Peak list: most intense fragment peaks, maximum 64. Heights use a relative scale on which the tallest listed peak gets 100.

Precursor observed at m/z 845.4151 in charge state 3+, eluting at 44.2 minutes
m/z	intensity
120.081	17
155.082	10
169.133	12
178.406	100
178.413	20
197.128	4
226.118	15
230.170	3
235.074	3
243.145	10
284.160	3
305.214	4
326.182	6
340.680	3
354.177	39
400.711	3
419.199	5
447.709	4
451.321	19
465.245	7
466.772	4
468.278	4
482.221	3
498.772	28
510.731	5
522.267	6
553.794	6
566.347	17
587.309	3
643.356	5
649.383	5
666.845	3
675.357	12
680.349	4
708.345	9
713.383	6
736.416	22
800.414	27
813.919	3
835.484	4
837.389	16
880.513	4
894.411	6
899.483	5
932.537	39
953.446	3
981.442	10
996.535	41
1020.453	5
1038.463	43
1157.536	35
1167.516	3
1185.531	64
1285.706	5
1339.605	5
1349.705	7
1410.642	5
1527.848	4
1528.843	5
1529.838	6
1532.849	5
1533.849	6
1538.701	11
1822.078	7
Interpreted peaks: b8 (1185.531) | b7 (1038.463) | y6 (996.535) | y6-64 (932.537) | internal PGAQ (354.177) | a8 (1157.536) | y6^2 (498.772) | y4 (800.414) | y4-64 (736.416) | y1 (451.321) | y2 (566.347) | immonium F (120.081) | b4 (837.389) | internal QP (226.118) | y10^2 (675.357) | internal PV-28 (169.133) | b12 (1538.701) | internal PG (155.082) | b6 (981.442) | b3 (708.345) | b1 (465.245) | y10 (1349.705) | b5 (894.411) | y3 (713.383) | b2 (522.267) | y7-18^2 (553.794) | b11 (1410.642) | y10-64 (1285.706) | b7-18 (1020.453) | y5 (899.483) | b10 (1339.605) | y10-64^2 (643.356) | y3-64 (649.383) | internal PV (197.128) | intact tag (305.214) | y6-64^2 (466.772) | a3 (680.349) | y5-64 (835.484) | internal PVS (284.160) | y4^2 (400.711) | y10-17^2 (666.845) | internal SM[+15.9949] (235.074) | a6 (953.446) | b8-18 (1167.516)
Peptide: [+304.2071]-C[+57.0215]GWEGSGFPGAQPVSM[+15.9949]DK[+304.2071]
Estimated probability: 99%
Mods: a TMTpro tag on the N-terminus, carbamidomethylation on C1, oxidation on M16 and a TMTpro tag on K18
Error: +0.3 ppm
Share of listed intensity explained: 74%
Bond coverage: 16 of 17
From protein: mRNA-capping enzyme (RNGTT, O60942)
Residues: 261-278
Measured neutral mass: 2533.223 Da
Specificity: one end was not made by the enzyme
Order taken from the database: P9-G10

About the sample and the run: Species: Homo sapiens. Sample conditions: strain: HCT116; material: cell lysate; extract: soluble fraction after 48-58 °C heat gradient; multiplexed treatments: water control, O-acetyl-ADP-ribose, ADP-ribose, nicotinamide, NAD, AMP (1 mM each). Enzymatic digestion was performed using trypsin. The peptide ions were fragmented by HCD; the mass spectrometer was Orbitrap Fusion Lumos.